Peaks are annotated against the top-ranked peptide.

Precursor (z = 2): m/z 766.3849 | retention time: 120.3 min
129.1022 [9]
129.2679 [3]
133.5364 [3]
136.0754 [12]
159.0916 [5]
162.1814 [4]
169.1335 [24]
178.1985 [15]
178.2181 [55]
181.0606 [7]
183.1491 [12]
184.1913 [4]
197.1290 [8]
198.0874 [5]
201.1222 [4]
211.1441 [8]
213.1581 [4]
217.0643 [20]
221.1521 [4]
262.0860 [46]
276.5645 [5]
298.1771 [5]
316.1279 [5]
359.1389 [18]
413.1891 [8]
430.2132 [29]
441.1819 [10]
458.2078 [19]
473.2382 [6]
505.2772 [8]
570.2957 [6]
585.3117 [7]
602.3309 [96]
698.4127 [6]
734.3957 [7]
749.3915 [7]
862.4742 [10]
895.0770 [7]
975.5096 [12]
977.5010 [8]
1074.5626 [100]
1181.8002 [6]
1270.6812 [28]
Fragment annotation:
505.2772  y4
602.3309  y5 +P
749.3915  y6 +F
862.4742  y7 +L
977.5010  y8 +D
1074.5626  y9 +P
1270.6812  y11 +PV
262.0860  b2 +M(ox)N
359.1389  b3 +P
458.2078  b4 +V
129.1022  y1-H2O
198.0874  b2-CH4SO
441.1819  b4-NH3
430.2132  a4
169.1335  PV-CO internal
197.1290  PV internal
473.2382  PDLF internal
570.2957  PDLFP internal
Best match: M(ox)NPVPDLFPPNFK, very high
Monoisotopic mass: 1530.7541 Da
Precursor error: +0.8 ppm
Share of listed intensity explained: 66%
Backbone bonds with an ion: 8 of 12
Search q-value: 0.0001
Observed mass: 1530.755 Da
Order taken from the database: M1-N2, P10-K13

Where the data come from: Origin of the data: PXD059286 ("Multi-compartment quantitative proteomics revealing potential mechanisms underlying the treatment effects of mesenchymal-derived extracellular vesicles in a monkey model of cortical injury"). The sample was obtained from Macaca mulatta. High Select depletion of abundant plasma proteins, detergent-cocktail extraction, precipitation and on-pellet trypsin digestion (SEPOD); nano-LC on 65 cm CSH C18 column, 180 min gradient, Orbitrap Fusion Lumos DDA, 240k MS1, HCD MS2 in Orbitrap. Experimental condition: material: depleted plasma; health: cortical injury of primary motor cortex; time: 14 days after injury (before second infusion). Protease used: trypsin. Peptides were fragmented with HCD and the spectra were recorded on Orbitrap Fusion Lumos.